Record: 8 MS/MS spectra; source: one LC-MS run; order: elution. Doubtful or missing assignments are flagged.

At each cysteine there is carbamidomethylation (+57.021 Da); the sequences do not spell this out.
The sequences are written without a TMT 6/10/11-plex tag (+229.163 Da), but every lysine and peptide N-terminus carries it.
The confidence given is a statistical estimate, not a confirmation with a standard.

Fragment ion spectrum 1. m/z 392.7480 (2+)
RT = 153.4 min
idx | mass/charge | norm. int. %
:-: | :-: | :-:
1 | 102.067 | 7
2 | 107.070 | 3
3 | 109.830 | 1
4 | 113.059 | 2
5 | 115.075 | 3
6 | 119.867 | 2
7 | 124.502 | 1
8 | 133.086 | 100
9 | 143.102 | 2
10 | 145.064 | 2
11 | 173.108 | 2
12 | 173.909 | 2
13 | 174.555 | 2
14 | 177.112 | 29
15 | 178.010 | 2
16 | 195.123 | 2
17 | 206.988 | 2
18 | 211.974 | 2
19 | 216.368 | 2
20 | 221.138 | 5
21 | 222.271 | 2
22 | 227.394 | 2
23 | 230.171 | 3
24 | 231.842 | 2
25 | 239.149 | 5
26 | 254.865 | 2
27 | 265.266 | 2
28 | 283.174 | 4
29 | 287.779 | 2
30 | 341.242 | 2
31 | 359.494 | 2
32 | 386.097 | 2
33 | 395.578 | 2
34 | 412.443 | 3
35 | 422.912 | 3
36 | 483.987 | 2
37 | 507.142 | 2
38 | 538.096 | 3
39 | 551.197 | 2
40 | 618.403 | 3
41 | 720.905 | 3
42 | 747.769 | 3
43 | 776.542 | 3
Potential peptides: unidentified

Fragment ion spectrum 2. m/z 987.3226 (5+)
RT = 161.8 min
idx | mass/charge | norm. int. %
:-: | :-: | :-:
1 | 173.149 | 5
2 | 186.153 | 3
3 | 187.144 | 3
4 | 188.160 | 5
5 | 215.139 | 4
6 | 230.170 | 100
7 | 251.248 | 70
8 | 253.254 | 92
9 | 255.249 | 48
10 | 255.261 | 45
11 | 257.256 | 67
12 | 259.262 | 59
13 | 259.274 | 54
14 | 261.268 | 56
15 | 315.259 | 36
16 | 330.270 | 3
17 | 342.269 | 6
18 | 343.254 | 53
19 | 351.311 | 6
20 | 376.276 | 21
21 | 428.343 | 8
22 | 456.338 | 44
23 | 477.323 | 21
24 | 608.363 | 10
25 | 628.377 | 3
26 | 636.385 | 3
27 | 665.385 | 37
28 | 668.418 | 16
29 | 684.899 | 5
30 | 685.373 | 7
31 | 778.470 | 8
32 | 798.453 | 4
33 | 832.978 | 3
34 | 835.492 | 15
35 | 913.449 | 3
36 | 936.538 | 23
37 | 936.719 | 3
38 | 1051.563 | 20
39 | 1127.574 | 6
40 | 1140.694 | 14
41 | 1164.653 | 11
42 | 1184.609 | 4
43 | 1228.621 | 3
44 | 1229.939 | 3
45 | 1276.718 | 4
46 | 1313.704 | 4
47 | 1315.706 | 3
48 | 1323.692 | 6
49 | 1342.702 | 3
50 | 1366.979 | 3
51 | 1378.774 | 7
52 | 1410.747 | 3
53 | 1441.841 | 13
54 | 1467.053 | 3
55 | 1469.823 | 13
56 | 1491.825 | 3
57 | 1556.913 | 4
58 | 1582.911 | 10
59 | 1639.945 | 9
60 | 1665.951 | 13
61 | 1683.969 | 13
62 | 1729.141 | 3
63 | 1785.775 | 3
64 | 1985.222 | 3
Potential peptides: unknown
A peptide near this m/z would explain some peaks: IIPDKDNNTLTIIDTGIGMTK (3+, m/z 987.57): 376.28 y(1); 456.34 b(2); 477.32 y(2); 608.36 y(3); 665.39 y(4); 668.42 b(4); 778.47 y(5); 835.49 y(6); 936.54 y(7); 1051.56 y(8); 1164.65 y(9); 1378.77 y(11); 1582.91 b(10); 1683.97 b(11)

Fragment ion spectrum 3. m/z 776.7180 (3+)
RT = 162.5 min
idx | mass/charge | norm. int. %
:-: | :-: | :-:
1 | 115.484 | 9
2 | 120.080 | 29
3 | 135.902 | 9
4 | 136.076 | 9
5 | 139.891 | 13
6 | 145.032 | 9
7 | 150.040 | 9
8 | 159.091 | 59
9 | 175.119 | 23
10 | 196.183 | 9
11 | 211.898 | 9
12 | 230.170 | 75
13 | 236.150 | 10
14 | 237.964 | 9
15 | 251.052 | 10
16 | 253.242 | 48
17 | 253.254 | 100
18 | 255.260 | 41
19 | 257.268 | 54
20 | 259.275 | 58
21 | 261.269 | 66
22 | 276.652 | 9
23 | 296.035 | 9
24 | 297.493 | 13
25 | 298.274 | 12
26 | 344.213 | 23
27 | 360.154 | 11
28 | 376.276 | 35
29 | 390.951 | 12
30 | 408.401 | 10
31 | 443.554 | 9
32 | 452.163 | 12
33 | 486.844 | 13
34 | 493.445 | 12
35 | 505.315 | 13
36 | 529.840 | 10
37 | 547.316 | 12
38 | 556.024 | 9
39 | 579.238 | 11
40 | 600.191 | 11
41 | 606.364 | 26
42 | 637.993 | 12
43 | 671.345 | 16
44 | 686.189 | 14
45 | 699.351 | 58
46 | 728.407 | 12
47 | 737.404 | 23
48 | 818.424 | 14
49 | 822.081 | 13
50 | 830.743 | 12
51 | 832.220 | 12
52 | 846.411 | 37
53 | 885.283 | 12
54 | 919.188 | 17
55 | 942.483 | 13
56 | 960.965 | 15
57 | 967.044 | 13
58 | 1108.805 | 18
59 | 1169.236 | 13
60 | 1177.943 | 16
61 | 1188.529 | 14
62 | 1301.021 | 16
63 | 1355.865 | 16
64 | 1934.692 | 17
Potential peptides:
- NPEEFWTSGQWMTEK: 95%
Modifications: only the fixed ones | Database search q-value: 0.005
Assigned peaks: 230.17 tag ion; 159.09 immonium W; 699.35 b(4); 846.41 b(5); 376.28 y(1); 120.08 immonium F; 606.36 y(3); 344.21 b(1); 737.40 y(4); 818.42 a(5); 505.32 y(2)

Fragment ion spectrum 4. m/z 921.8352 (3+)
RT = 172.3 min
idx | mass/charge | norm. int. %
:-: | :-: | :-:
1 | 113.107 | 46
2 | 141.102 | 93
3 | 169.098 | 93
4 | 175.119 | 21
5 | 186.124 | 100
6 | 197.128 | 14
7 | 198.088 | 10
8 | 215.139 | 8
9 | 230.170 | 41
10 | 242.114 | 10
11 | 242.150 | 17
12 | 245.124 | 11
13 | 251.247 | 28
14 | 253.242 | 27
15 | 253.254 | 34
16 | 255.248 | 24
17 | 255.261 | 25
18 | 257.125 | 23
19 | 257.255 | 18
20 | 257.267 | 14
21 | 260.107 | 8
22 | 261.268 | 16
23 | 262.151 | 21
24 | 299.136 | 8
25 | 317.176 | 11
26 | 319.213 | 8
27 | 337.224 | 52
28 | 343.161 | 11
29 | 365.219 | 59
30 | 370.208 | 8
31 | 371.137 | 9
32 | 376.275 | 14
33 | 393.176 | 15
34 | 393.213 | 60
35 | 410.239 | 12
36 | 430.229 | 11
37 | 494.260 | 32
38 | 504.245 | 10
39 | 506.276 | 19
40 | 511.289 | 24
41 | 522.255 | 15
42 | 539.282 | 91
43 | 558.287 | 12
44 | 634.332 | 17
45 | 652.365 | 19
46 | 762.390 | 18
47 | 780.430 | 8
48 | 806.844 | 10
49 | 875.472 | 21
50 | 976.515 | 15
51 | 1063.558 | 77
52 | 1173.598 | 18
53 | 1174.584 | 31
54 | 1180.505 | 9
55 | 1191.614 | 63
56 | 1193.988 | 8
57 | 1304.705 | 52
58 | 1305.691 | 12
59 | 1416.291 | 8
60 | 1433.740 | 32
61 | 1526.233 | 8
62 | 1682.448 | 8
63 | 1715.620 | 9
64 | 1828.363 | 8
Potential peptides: none found

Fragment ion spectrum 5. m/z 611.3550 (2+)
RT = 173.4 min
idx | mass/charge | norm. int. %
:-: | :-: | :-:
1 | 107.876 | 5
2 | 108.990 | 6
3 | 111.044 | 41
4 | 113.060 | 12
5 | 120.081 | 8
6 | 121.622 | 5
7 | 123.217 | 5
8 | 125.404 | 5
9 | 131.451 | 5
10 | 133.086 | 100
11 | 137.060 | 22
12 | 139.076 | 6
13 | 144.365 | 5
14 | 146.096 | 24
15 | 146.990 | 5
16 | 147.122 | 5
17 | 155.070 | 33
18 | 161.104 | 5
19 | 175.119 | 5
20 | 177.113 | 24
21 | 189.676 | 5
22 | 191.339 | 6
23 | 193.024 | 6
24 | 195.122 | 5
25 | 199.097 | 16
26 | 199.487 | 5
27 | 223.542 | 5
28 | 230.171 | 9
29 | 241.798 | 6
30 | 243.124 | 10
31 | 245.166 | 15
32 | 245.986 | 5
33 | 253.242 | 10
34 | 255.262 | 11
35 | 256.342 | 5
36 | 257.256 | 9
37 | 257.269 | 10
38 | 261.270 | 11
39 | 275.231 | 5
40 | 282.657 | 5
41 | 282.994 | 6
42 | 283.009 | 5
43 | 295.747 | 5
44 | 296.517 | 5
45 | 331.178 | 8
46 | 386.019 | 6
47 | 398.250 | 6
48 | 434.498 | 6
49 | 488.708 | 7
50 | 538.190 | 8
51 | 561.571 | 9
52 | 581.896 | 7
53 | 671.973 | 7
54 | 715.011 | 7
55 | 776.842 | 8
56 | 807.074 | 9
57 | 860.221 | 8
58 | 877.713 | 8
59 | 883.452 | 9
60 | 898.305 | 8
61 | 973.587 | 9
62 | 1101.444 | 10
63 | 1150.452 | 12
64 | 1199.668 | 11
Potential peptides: no confident match

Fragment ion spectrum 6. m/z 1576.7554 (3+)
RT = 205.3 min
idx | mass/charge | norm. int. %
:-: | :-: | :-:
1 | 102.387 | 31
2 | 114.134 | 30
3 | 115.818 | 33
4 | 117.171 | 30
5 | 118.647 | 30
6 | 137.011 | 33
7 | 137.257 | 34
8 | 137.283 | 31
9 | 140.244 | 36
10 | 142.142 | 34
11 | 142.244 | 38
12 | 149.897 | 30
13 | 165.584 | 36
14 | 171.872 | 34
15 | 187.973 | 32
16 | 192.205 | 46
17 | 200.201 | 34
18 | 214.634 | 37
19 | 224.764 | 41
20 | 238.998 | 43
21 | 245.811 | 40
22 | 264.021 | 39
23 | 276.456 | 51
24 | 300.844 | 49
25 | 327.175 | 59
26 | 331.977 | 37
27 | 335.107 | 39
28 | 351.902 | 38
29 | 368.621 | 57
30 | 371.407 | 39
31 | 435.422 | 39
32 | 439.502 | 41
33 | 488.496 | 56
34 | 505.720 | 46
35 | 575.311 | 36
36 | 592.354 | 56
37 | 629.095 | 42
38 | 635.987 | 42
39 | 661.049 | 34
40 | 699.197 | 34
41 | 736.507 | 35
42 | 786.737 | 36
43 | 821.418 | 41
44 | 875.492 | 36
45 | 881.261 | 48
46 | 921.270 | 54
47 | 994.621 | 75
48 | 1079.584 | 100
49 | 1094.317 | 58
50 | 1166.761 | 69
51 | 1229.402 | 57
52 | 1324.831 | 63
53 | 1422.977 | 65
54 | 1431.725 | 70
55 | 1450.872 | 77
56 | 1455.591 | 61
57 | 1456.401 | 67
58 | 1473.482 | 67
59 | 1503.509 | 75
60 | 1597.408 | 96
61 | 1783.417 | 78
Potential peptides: no confident match

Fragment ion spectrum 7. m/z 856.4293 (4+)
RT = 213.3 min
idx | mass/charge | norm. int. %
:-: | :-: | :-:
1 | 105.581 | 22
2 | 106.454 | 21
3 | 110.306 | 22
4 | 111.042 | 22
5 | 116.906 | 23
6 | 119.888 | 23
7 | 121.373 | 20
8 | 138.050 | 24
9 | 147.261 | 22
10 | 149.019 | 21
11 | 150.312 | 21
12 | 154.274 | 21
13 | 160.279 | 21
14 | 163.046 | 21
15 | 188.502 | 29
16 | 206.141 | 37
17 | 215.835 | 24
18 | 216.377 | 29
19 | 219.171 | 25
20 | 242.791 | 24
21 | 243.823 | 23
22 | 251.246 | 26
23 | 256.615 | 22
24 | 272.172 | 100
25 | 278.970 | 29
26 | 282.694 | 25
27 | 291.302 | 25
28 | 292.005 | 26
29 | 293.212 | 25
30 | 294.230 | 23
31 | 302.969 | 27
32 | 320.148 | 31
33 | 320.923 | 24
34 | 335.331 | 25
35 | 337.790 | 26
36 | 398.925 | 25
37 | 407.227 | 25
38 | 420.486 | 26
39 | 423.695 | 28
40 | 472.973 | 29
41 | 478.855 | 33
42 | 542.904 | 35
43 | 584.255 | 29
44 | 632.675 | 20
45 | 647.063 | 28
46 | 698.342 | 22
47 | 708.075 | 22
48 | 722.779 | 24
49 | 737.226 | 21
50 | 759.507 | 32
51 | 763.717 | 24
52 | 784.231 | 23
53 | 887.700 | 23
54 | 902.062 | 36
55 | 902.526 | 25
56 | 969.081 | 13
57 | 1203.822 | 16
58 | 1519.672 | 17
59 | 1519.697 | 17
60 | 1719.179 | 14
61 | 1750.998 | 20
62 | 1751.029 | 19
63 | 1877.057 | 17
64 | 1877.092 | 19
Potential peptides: unknown

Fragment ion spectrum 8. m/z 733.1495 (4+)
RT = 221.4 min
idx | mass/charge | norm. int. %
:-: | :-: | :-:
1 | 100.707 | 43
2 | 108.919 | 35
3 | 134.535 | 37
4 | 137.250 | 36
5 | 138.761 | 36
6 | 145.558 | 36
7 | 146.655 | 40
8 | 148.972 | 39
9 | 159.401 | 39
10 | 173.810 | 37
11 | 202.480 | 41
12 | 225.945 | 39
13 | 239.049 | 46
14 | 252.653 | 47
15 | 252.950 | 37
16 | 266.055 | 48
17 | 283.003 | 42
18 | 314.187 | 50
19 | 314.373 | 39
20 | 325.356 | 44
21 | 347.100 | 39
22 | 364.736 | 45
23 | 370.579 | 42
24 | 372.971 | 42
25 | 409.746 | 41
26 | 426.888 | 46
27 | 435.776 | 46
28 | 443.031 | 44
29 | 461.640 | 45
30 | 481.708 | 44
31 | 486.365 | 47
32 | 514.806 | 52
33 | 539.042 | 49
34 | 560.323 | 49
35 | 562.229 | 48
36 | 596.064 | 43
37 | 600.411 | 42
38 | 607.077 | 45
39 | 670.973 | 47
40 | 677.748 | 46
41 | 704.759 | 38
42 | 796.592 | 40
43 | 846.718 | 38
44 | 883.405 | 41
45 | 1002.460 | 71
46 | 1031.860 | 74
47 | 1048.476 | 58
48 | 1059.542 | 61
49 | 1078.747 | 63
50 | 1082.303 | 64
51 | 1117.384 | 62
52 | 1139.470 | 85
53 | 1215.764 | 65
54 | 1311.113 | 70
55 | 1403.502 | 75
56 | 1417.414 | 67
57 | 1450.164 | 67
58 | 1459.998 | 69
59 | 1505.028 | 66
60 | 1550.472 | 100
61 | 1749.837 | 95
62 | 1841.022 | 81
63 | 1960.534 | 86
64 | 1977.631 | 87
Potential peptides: not identified

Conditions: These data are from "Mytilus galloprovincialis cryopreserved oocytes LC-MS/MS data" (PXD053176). Material from Mytilus galloprovincialis was analysed. Conditions of this sample: material: oocytes; multiplexed conditions: seawater control, DMSO 1.5 M, ethylene glycol 1.5 M, each cryoprotectant with flash freezing or monitored slow freezing; fraction: 6. The proteins were cleaved with trypsin. Tandem mass spectra were obtained on LTQ Orbitrap Elite.